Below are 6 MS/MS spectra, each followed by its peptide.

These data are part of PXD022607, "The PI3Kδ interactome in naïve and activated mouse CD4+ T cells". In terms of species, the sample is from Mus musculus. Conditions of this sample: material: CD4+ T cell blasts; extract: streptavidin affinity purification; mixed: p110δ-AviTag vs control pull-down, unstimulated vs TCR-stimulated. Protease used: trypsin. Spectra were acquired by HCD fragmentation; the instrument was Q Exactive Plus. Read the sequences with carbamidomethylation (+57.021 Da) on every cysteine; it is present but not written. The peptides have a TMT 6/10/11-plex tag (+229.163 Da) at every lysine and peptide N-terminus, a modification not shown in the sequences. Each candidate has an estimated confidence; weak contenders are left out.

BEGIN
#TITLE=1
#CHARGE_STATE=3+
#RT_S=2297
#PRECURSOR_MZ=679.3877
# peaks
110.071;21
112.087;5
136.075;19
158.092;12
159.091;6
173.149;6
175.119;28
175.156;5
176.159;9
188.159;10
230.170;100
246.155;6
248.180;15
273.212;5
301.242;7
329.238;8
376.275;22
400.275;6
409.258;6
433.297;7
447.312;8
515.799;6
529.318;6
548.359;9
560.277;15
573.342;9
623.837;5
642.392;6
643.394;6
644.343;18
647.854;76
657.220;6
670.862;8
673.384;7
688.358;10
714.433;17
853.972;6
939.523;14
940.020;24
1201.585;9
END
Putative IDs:
1) GKEQESEELTAK - high, 90%
Modified residues: only the fixed ones
Calculated monoisotopic mass: 2035.1406 Da
Precursor error: +0.3 ppm
Explained intensity: 29%
Backbone bonds with an ion: 6 of 11
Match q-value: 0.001
Residues whose order the peaks leave open: G1-E5, S6-E7
Annotated peaks: y1+ = 376.275, y2+ = 447.312, y3+ = 548.359, b5++ = 515.799, b7++ = 623.837, b8++ = 688.358, precursor-H2O+++ = 673.384, tag ion = 230.170

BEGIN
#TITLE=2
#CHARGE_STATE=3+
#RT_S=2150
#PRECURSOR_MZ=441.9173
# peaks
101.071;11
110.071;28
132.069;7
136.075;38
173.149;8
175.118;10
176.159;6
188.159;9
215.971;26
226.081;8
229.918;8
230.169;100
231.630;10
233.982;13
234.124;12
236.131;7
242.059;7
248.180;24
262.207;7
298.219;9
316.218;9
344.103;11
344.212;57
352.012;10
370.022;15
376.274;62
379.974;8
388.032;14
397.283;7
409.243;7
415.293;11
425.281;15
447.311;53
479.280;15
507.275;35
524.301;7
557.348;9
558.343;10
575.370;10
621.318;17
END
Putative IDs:
1) NYNQQAK - very high, 99%
Modified residues: only the fixed ones
Calculated monoisotopic mass: 1322.7348 Da
Precursor error: -3.6 ppm
Explained intensity: 58%
Backbone bonds with an ion: 6 of 6
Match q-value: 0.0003
Residues whose order the peaks leave open: none
Annotated peaks: y1+ = 376.274, y2+ = 447.311, y3+ = 575.370, y5++ = 409.243, b1+ = 344.212, b2+ = 507.275, b3+ = 621.318, y3-NH3+ = 558.343, a1+ = 316.218, a2+ = 479.280, Imm-Q = 101.071, Imm-Y = 136.075, tag ion = 230.169

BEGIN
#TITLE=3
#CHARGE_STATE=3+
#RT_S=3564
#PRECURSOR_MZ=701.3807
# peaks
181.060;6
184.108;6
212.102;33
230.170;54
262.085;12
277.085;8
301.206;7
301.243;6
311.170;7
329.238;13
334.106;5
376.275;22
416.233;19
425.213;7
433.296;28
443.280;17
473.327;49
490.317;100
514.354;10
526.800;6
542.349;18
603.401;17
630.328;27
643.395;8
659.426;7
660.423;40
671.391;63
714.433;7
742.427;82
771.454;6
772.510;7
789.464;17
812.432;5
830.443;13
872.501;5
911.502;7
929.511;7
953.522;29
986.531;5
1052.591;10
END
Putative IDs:
1) VNVEAPNVNM[+15.9949]EGLGGK - very high, 99%
Modified residues: oxidation on M10
Calculated monoisotopic mass: 2101.1243 Da
Precursor error: -1.9 ppm
Explained intensity: 79%
Backbone bonds with an ion: 13 of 15
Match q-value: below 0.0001
Residues whose order the peaks leave open: P6-N7, N9-M10
Annotated peaks: y1+ = 376.275, y2+ = 433.296, y3+ = 490.317, y4+ = 603.401, y5+ = 660.423, y6+ = 789.464, b1+ = 329.238, b2+ = 443.280, b3+ = 542.349, b4+ = 671.391, b5+ = 742.427, b7+ = 953.522, b8+ = 1052.591, y5-NH3+ = 643.395, y6-H2O+ = 771.454, y7-CH4SO+ = 872.501, a1+ = 301.243, a3+ = 514.354, a5+ = 714.433, int(PN-CO) = 184.108, int(PN) = 212.102, int(NM[+15.9949]) = 262.085, int(M[+15.9949]E) = 277.085, int(PNV) = 311.170, int(M[+15.9949]EG) = 334.106, int(PNVN) = 425.213, tag ion = 230.170

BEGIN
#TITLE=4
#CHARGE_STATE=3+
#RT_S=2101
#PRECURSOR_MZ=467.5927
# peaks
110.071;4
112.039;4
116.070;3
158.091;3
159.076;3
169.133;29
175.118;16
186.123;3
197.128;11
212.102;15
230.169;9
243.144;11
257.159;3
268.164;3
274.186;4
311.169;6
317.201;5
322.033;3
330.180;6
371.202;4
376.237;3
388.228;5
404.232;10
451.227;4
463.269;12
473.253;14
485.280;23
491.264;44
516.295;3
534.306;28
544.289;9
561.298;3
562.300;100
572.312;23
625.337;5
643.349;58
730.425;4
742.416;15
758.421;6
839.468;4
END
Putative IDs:
1) SSSAPVASPNVR - very high, 99%
Modified residues: only the fixed ones
Calculated monoisotopic mass: 1399.7622 Da
Precursor error: -4.2 ppm
Explained intensity: 94%
Backbone bonds with an ion: 11 of 11
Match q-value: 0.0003
Residues whose order the peaks leave open: none
Annotated peaks: y1+ = 175.118, y2+ = 274.186, y3+ = 388.228, y4+ = 485.280, y4++ = 243.144, y5+ = 572.312, y6+ = 643.349, y7+ = 742.416, y8+ = 839.468, b1+ = 317.201, b2+ = 404.232, b3+ = 491.264, b4+ = 562.300, b6+ = 758.421, y1-NH3+ = 158.091, y2-NH3+ = 257.159, y3-NH3+ = 371.202, y6-H2O+ = 625.337, b3-H2O+ = 473.253, b4-H2O+ = 544.289, a2+ = 376.237, a3+ = 463.269, a4+ = 534.306, a6+ = 730.425, int(SA) = 159.076, int(PV-CO) = 169.133, int(PV) = 197.128, int(PN) = 212.102, int(APV) = 268.164, int(PNV) = 311.169, tag ion = 230.169

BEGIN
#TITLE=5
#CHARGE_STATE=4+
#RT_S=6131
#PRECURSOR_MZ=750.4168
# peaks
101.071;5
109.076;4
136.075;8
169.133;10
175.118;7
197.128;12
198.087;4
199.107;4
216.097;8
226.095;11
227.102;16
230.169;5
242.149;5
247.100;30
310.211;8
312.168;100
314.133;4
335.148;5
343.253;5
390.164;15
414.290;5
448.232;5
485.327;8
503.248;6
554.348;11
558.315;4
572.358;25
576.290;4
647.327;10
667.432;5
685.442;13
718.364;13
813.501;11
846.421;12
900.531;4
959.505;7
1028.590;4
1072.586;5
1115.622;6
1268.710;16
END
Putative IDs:
1) IAASLQSQSPEYLLPVLIQAAQLCR - very high, 99%
Modified residues: only the fixed ones
Calculated monoisotopic mass: 2997.6524 Da
Precursor error: -4.8 ppm
Explained intensity: 66%
Backbone bonds with an ion: 19 of 24
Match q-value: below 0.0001
Residues whose order the peaks leave open: P10-L14, P15-V16
Annotated peaks: y1+ = 175.118, y2+ = 335.148, y3+ = 448.232, y4+ = 576.290, y5+ = 647.327, y6+ = 718.364, y7+ = 846.421, y8+ = 959.505, y9+ = 1072.586, y11+ = 1268.710, b1+ = 343.253, b2+ = 414.290, b3+ = 485.327, b4+ = 572.358, b5+ = 685.442, b6+ = 813.501, b7+ = 900.531, b8+ = 1028.590, b9+ = 1115.622, b4-H2O+ = 554.348, b5-H2O+ = 667.432, int(PV-CO) = 169.133, int(PV) = 197.128, int(QS-H2O) = 198.087, int(PE-CO) = 199.107, int(QS) = 216.097, int(PE) = 227.102, int(LQ) = 242.149, int(LPV) = 310.211, int(SPE) = 314.133, int(PEY) = 390.164, int(PEYL) = 503.248, Imm-Q = 101.071, Imm-Y = 136.075, tag ion = 230.169

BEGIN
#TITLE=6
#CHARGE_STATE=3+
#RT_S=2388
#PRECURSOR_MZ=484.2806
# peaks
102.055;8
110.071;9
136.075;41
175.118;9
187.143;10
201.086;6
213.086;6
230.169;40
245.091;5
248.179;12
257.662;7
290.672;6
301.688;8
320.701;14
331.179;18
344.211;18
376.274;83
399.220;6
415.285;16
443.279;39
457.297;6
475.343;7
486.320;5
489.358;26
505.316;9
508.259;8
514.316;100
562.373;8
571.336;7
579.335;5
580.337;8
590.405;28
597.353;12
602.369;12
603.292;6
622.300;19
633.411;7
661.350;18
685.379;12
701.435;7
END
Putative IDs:
1) GGVAM[+15.9949]AETLK - very high, 99%
Modified residues: oxidation on M5
Calculated monoisotopic mass: 1449.8267 Da
Precursor error: -4.6 ppm
Explained intensity: 60%
Backbone bonds with an ion: 7 of 9
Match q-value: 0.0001
Residues whose order the peaks leave open: G1-G2, A6-E7
Annotated peaks: y1+ = 376.274, y2+ = 489.358, y3+ = 590.405, b2+ = 344.211, b3+ = 443.279, b4+ = 514.316, b5+ = 661.350, y4-H2O+ = 701.435, b5-CH4SO+ = 597.353, a3+ = 415.285, a4+ = 486.320, int(AE) = 201.086, Imm-E = 102.055, tag ion = 230.169